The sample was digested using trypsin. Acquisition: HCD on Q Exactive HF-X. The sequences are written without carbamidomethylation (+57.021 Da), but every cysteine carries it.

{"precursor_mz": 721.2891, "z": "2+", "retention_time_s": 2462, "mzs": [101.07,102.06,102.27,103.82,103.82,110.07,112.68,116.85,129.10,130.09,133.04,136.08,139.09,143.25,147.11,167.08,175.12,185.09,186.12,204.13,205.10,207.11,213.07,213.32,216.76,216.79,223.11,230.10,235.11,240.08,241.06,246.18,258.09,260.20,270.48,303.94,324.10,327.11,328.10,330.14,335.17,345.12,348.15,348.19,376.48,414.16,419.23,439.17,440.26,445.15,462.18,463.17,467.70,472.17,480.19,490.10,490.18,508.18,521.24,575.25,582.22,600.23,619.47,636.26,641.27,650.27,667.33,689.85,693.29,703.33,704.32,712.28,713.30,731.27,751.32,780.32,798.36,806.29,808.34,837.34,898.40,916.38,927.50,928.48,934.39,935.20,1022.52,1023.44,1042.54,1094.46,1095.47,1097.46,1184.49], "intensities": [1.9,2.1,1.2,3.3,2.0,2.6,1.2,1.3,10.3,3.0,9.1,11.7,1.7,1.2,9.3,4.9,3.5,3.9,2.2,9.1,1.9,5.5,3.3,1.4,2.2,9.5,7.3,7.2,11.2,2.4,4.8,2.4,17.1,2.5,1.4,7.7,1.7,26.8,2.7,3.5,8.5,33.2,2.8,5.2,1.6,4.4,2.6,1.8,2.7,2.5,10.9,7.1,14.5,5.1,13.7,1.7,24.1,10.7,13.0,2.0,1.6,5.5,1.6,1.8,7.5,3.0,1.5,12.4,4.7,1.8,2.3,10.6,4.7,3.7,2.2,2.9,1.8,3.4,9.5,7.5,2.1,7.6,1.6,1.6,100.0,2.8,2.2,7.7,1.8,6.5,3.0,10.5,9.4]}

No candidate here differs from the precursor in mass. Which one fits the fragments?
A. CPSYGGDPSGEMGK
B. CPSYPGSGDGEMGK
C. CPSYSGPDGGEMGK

CPSYPGSGDGEMGK, choice B. Count of matched b and y ions: 12 for A, 16 for B and 13 for C.

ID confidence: firm
Fragment assignments: {"y1": 147.11, "y2": 204.13, "y3": 335.17, "y5": 521.24, "y6": 636.26, "y7": 693.29, "y8": 780.32, "y9": 837.34, "y10": 934.39, "y10²⁺": 467.70, "y11": 1097.46, "y12": 1184.49, "y13²⁺": 641.27, "b2": 258.09, "b3": 345.12, "b4": 508.18, "y1-H2O": 129.10, "y1-NH3": 130.09, "y2-H2O": 186.12, "y10-H2O": 916.38, "b2-H2O": 240.08, "b3-H2O": 327.11, "b4-H2O": 490.18, "a1": 133.04, "a2": 230.10, "a4": 480.19, "precursor-H2O²⁺": 712.28, "internal-PS-H2O": 167.08, "internal-PS": 185.09, "internal-PGSGD": 414.16, "imm E": 102.06, "imm Y": 136.08}